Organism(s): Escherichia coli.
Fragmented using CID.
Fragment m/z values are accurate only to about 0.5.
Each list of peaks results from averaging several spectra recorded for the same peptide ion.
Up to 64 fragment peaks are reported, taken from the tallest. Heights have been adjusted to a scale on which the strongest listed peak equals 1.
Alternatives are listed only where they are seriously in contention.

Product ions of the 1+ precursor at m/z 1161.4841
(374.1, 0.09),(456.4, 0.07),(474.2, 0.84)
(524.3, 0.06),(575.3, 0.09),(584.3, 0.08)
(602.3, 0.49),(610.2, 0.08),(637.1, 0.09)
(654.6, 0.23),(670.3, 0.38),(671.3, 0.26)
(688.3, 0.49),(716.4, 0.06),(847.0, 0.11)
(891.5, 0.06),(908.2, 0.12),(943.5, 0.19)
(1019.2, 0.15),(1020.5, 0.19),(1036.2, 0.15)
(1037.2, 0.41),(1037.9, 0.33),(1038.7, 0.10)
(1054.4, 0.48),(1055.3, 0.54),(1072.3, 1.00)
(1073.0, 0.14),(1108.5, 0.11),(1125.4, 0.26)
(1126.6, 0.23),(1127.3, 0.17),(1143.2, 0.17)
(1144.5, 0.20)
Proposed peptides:
* ENAMNQPGTEA | 99%
Monoisotopic mass: 1160.4768 Da
Cleavages seen: 5 of 10
Order taken from the database: E1-M4, P7-T9
Ion assignments: y5 (474.2) | y6 (602.3) | y7 (716.4) | b6 (688.3) | b9 (943.5) | b10 (1072.3) | y6-H2O (584.3) | b6-H2O (670.3) | b10-H2O (1054.4) | prec-NH3 (1144.5)